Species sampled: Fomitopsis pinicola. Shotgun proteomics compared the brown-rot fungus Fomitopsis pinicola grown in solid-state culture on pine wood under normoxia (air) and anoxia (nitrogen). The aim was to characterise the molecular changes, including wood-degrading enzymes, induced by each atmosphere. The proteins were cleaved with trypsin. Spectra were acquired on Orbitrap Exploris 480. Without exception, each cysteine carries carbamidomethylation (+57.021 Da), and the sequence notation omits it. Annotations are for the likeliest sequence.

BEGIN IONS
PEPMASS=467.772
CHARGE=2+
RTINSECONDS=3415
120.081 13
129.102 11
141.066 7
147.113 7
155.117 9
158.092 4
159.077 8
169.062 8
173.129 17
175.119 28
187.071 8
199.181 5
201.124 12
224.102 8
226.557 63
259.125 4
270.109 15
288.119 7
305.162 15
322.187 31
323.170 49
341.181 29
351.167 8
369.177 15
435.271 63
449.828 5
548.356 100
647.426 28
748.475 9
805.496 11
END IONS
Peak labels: y1 175.119 | y2 322.187 | y3 435.271 | y4 548.356 | y5 647.426 | y6 748.475 | y7 805.496 | b2 187.071 | b3 288.119 | y1-NH3 158.092 | y2-NH3 305.162 | b2-H2O 169.062 | b3-H2O 270.109 | b4-H2O 369.177 | a2 159.077 | internal-TV-CO 173.129 | internal-TV 201.124 | Imm-F 120.081
Top candidate: EGTVLIFR
Est. probability: 0.99
Modifications: none | Elemental formula: C43H71N11O12 | Bonds covered: 7 of 7 | From protein: dihydroxy-acid dehydratase (FOMPIDRAFT_1021759, S8EMA7) | Residues: 460-467 | Stretches of unproven order: none